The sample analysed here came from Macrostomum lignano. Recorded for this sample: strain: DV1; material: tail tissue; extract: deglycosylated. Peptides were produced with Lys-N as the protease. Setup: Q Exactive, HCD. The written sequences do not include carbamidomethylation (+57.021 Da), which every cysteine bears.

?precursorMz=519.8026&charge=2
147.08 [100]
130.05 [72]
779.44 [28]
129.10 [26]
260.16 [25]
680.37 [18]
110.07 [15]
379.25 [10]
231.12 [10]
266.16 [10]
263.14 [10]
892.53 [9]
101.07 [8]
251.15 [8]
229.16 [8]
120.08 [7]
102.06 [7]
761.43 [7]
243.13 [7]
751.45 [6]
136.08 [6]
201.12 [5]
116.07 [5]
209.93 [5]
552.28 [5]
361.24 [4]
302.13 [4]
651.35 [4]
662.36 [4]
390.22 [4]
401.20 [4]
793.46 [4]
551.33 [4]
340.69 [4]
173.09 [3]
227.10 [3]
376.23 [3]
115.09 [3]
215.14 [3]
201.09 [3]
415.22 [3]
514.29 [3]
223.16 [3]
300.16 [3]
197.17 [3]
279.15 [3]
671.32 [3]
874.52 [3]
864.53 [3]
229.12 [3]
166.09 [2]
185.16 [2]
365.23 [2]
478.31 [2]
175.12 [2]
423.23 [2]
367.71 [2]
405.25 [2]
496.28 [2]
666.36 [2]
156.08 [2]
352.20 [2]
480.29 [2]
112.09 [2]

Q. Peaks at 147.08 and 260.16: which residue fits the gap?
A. A residue mass of 113.08, that of leucine or isoleucine (L/I), matches the observed gap of 113.08.

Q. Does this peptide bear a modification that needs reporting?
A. Nope.

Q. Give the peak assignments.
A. 101.07 Imm-Q, 102.06 Imm-E, 110.07 Imm-H, 130.05 y1-NH3, 147.08 y1, 173.09 int(TA), 201.09 int(AE), 201.12 int(EV-CO), 215.14 int(LT), 223.16 int(HL-CO), 229.12 int(EV), 243.13 y2-NH3, 251.15 int(HL), 260.16 y2, 266.16 b2, 300.16 int(AEV), 302.13 int(TAE), 340.69 b6(2+), 352.20 int(HLT), 361.24 b3-H2O, 379.25 b3, 390.22 b7(2+), 401.20 int(TAEV), 415.22 int(LTAE), 423.23 int(HLTA), 480.29 b4, 551.33 b5, 662.36 b6-H2O, 680.37 b6, 751.45 a7, 761.43 b7-H2O, 779.44 b7, 864.53 a8, 874.52 b8-H2O, 892.53 b8

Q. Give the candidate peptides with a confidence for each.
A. KHLTAEVLQ
Chance of being right: 0.99
Close rivals: none found

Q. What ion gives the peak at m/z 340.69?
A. m/z 340.69 is identified as b6(2+), representing the first 6 residues (KHLTAE), charge 2+.

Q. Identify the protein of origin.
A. Arginine kinase (A0A1I8I065), residues 39 to 47 (not unique: other genes encoding it, 3).